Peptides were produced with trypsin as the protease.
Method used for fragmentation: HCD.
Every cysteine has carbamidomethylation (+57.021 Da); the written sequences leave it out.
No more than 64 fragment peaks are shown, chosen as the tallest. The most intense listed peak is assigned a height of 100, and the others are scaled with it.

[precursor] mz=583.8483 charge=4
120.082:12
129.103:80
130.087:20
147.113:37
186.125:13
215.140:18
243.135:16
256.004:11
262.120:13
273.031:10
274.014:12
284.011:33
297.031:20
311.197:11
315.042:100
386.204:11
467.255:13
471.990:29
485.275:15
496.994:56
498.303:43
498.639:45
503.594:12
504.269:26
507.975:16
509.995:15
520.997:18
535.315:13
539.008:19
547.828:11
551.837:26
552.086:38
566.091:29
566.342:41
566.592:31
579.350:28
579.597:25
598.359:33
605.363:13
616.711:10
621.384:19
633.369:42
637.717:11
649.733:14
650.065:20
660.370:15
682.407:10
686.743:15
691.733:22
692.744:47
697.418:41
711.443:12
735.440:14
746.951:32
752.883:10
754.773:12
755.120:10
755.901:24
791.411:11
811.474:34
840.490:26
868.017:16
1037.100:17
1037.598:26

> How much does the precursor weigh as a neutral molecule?
The value is 2331.364 Da, the product of (m/z − 1.00728) and 4.

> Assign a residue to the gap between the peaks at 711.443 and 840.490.
The distance between the peaks is 129.047, which fits the residue mass of glutamate (E), 129.043.

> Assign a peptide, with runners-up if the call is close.
#1 AGKEVLLEVKFIREVTPYIK (very strong, 99%)

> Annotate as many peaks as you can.
147.113 -> y1, 633.369 -> y10^2+, 697.418 -> y11^2+, 746.951 -> y12^2+, 498.303 -> y12^3+, 811.474 -> y13^2+, 868.017 -> y14^2+, 616.711 -> y15^3+, 649.733 -> y16^3+, 692.744 -> y17^3+, 735.440 -> y18^3+, 551.837 -> y18^4+, 566.091 -> y19^4+, 386.204 -> b4, 485.275 -> b5, 598.359 -> b6, 711.443 -> b7, 840.490 -> b8, 1037.100 -> b18^2+, 691.733 -> b18^3+, 129.103 -> y1-18, 130.087 -> y1-17, 579.350 -> prec-18^4+, 579.597 -> prec-17^4+, 120.082 -> immonium F, 498.639 -> y12^3+ M+1, 552.086 -> y18^4+ M+1, 566.342 -> y19^4+ M+1, 566.592 -> y19^4+ M+2, 650.065 -> y16^3+ M+1, 1037.598 -> b18^2+ M+1